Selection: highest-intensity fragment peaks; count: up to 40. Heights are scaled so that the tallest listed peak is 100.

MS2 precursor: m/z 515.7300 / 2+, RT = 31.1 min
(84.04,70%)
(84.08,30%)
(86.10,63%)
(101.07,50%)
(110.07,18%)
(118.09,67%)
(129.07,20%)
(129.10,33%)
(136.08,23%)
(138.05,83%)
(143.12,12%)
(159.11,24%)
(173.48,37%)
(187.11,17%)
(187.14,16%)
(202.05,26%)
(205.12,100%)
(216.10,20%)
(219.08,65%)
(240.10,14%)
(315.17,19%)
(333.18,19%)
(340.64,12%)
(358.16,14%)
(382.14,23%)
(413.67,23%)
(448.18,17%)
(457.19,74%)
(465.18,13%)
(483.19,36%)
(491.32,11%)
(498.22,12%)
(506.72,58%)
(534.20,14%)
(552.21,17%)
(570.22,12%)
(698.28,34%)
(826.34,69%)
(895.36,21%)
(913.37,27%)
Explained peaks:
* 118.09 = y(1) +V
* 205.12 = y(2) +S
* 333.18 = y(3) +Q
* 219.08 = b(2) +AM(+15.99)
* 382.14 = b(3) +Y
* 483.19 = b(4) +T
* 570.22 = b(5) +S
* 698.28 = b(6) +Q
* 826.34 = b(7) +Q
* 913.37 = b(8) +S
* 187.11 = y(2)-H2O
* 315.17 = y(3)-H2O
* 465.18 = b(4)-H2O
* 552.21 = b(5)-H2O
* 895.36 = b(8)-H2O
* 506.72 = parent-H2O++
* 216.10 = int SQ
* 84.04 = immonium Q-NH3
* 101.07 = immonium Q
* 136.08 = immonium Y
Peptide: AM(+15.99)YTSQQSV - 99%
PTMs: oxidation on M2; Precursor mass error: +1.7 ppm; Intensity explained: 58%; Cleavages seen: 7 of 8; From protein: Tetratricopeptide repeat protein 28 (TTC28, Q96AY4); Species: Homo sapiens; Precursor neutral mass: 1029.445 Da; Stretches of unproven order: A1-M2

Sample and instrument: This sample is of Homo sapiens origin. The sample: run type: fraction series; strain: SK-N-MC expressing HLA-A*02:01; material: cells; health: Ewing sarcoma; treatment: interferon gamma; dose: 100 IU/mL; time: 24 h; extract: HLA class I peptides (bb7.2 immunoprecipitation); fraction: 10. These are peptides measured without any protease digest. The spectra come from Orbitrap Fusion, and fragmentation was by HCD.